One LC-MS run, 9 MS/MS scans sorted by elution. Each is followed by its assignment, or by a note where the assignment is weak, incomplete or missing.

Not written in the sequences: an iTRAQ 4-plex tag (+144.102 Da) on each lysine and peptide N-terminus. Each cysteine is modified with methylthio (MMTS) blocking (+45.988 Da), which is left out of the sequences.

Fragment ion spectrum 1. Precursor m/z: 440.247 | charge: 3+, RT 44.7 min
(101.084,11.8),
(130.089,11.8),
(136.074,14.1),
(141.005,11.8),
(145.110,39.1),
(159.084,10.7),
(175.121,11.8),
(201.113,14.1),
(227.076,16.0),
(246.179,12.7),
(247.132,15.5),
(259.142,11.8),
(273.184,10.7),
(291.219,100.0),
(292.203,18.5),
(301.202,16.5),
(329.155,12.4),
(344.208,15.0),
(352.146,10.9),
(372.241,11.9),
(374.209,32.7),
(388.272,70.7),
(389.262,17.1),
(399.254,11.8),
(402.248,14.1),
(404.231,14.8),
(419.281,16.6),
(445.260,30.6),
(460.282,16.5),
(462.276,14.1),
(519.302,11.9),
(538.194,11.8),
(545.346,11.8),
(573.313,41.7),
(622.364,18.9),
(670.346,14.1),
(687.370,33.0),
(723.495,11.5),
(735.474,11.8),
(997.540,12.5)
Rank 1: TQAQNIMPK, leaning, 75%
Fragment assignments:
145.110 whole tag
291.219 y1
374.209 b2
388.272 y2
445.260 b3
519.302 y3
573.313 b4
687.370 b5

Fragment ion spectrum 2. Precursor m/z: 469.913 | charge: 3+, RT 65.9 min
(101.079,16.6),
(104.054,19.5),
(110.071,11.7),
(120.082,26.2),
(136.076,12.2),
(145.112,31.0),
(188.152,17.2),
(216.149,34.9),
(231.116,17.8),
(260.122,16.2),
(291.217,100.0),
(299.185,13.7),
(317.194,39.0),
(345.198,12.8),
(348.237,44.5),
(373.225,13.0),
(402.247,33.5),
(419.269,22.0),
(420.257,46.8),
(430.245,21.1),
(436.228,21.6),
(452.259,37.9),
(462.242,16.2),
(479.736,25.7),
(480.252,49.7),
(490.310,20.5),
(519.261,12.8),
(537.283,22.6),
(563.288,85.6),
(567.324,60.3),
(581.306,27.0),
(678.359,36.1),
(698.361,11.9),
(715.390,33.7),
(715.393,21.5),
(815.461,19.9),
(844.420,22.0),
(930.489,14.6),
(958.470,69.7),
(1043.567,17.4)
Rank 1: no confident match

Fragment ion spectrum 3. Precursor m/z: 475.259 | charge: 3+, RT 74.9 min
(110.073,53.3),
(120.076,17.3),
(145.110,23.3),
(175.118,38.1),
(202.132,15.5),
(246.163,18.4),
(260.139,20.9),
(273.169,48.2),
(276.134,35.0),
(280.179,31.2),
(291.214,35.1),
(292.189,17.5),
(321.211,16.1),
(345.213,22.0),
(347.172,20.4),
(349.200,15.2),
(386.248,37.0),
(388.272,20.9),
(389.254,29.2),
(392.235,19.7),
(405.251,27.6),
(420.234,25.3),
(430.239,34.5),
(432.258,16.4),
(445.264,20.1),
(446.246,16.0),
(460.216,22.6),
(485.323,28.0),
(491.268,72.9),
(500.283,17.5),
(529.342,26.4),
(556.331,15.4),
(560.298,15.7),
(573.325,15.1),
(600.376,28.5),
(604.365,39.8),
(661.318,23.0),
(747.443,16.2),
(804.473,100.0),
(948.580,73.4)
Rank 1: not identified

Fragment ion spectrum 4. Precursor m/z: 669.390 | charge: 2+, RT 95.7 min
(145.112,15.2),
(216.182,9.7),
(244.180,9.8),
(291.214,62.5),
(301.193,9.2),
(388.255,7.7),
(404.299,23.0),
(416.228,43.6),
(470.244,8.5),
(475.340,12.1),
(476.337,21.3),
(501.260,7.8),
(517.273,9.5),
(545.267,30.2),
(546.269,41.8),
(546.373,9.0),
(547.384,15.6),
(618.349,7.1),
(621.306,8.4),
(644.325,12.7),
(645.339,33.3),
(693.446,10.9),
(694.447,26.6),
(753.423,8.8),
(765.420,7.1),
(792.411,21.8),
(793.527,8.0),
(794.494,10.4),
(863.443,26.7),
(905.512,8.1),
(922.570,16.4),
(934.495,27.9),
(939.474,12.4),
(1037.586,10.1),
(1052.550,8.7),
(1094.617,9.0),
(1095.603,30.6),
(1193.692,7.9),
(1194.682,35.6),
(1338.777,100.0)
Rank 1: not identified

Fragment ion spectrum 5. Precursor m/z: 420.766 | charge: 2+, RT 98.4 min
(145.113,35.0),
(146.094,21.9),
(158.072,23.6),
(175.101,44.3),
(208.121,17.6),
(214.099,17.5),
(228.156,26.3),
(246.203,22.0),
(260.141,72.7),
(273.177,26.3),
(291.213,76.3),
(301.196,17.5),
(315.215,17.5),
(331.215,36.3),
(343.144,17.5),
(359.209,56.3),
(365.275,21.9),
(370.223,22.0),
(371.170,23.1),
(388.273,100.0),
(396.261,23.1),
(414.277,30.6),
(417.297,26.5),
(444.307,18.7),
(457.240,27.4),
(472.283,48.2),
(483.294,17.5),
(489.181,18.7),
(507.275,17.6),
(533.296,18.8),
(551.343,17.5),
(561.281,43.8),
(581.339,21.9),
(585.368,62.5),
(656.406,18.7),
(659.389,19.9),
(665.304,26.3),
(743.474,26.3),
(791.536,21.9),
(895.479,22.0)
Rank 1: no confident match

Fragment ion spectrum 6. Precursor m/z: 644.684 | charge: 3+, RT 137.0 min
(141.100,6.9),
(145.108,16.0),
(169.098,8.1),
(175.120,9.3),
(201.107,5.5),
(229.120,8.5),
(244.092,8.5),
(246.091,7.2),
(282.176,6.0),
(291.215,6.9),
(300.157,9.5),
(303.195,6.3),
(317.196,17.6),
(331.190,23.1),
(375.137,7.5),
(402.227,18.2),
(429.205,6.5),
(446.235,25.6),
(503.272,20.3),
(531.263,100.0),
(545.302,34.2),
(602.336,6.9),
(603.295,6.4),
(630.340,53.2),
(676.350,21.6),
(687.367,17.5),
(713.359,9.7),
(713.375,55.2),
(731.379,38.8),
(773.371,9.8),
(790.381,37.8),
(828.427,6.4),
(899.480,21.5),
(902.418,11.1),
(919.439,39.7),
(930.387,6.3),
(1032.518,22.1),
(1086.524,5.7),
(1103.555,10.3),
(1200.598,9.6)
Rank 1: TALEQRSPGRAGFIER, tentative, 55%
Fragment assignments:
145.108 whole tag
175.120 y1
317.196 b2
545.302 y10^2
676.350 b12-17^2
687.367 b5
Probably mixed in: WAEVTPALENMVEAAR (3+, m/z 644.34): b2 402.227, y4 446.235, b4 630.340, b7 899.480, y9 1032.518, y10 1103.555, y11 1200.598

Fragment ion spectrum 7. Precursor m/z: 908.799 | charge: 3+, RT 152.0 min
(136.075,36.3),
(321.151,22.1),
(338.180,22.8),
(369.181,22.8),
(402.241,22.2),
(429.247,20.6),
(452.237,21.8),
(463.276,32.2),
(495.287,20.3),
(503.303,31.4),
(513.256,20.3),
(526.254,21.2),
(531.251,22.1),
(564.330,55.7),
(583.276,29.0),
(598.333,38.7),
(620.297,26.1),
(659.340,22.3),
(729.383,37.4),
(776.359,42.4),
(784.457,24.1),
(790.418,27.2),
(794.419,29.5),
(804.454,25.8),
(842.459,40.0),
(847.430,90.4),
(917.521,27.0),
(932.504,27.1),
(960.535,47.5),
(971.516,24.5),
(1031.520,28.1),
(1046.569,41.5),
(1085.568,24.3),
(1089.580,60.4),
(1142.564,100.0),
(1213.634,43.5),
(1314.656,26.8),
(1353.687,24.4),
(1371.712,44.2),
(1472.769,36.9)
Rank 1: TDEEIPFLKVSDM(ox)NLPGNEK, tentative, 40%; alternatively ENRDLRAQAGWVERPSGDSPAIR, doubtful, 20%
Different peptides fit this precursor.
Fragment assignments for the first candidate:
402.241 y2-18
1089.580 b8

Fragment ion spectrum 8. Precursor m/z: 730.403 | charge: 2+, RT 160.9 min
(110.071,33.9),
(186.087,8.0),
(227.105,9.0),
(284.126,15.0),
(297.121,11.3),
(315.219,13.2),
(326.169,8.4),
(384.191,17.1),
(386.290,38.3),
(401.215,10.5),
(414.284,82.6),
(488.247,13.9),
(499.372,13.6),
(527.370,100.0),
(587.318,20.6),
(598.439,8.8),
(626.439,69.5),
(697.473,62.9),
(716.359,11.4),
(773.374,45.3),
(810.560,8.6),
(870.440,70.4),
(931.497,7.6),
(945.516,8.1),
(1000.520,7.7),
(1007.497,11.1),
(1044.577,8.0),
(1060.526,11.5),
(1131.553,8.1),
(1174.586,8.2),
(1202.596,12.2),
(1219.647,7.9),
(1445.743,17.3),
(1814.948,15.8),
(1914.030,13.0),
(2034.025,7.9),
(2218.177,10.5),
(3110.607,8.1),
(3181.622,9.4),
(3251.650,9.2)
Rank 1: unassigned

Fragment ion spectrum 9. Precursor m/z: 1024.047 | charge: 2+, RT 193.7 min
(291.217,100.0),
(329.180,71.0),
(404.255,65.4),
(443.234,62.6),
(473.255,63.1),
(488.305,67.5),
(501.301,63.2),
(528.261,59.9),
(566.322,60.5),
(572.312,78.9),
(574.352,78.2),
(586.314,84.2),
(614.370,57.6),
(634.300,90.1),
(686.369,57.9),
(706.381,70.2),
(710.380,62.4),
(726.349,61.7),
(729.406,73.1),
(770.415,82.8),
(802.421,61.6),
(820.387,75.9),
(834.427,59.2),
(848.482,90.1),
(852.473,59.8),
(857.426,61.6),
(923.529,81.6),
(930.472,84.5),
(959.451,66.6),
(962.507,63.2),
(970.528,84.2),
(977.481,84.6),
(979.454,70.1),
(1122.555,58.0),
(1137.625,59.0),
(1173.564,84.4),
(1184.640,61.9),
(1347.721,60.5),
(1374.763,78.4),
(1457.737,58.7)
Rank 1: unassigned

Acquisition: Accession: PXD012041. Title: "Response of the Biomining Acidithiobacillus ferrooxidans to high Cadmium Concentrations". The sample material stems from Acidithiobacillus ferrooxidans ATCC 53993. Experimental condition: strain: ATCC 53993; material: cells; itraq mix: control (114), adapted to 100 mM CdSO4 (115), 60 min shock in 75 mM CdSO4 (116). The sample was digested using trypsin. Measured on TripleTOF 5600.